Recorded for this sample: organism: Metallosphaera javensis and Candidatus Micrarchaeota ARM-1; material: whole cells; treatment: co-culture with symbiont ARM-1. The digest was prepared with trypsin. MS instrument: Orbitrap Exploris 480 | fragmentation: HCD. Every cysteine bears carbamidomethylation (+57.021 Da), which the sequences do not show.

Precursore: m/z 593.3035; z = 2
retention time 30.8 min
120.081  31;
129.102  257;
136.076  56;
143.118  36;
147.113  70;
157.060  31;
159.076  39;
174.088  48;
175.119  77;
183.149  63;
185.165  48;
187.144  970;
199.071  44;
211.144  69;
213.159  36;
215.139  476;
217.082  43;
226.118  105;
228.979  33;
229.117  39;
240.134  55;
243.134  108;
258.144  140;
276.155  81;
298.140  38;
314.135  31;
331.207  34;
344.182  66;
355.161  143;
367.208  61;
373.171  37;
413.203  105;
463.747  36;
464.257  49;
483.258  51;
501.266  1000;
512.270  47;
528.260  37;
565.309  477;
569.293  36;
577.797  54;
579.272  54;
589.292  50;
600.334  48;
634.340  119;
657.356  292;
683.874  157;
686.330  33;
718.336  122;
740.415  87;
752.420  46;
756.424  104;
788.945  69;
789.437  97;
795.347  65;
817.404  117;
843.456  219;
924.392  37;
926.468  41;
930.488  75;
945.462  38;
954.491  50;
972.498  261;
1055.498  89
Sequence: IEEKPVDENI
Confidence: fairly confident
Molecular formula: C51H84N12O20
Monoisotopic mass: 1184.5925 Da
Precursor error: -0.0 ppm
Intensity explained: 11%
Cleavages seen: 3 of 9
Precursor neutral mass: 1184.592 Da
Explained peaks: 215.139 (a2), 229.117 (y2-17), 243.134 (b2), 344.182 (a3), 589.292 (y5), 686.330 (y6), 1055.498 (y9-17)
Probably co-isolated: TLESVGVPQEK [z=2] - 147.113 (y1), 276.155 (y2), 501.266 (y4), 600.334 (y5), 657.356 (y6), 756.424 (y7), 843.456 (y8), 972.498 (y9)